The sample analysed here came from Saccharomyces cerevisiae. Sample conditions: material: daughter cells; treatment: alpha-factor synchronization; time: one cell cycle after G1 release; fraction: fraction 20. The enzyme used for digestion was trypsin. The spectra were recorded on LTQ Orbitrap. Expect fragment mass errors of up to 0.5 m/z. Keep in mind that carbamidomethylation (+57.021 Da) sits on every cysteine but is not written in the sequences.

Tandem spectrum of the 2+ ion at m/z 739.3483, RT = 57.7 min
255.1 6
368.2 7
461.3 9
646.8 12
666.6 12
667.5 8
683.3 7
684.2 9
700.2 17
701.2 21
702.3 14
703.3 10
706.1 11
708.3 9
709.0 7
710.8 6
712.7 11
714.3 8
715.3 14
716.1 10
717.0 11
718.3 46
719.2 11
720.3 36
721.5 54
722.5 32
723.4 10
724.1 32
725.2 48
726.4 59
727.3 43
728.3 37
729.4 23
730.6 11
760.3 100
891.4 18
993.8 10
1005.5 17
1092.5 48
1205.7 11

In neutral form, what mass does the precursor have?
(m/z − 1.00728) × 2 = 1476.682 Da.

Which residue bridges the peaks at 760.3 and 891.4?
The interval measures 131.1 and matches methionine (M), residue mass 131.0.

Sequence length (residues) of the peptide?
The peptide has 14 residues.

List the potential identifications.
NASISNMPAMNTAR (confident, 99%)

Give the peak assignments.
255.1 (b3-H2O) | 368.2 (b4-H2O) | 461.3 (y4) | 646.8 (y12²⁺) | 701.2 (b7-NH3) | 718.3 (b7) | 719.2 (b7 13C) | 760.3 (y7) | 891.4 (y8) | 1005.5 (y9) | 1092.5 (y10) | 1205.7 (y11)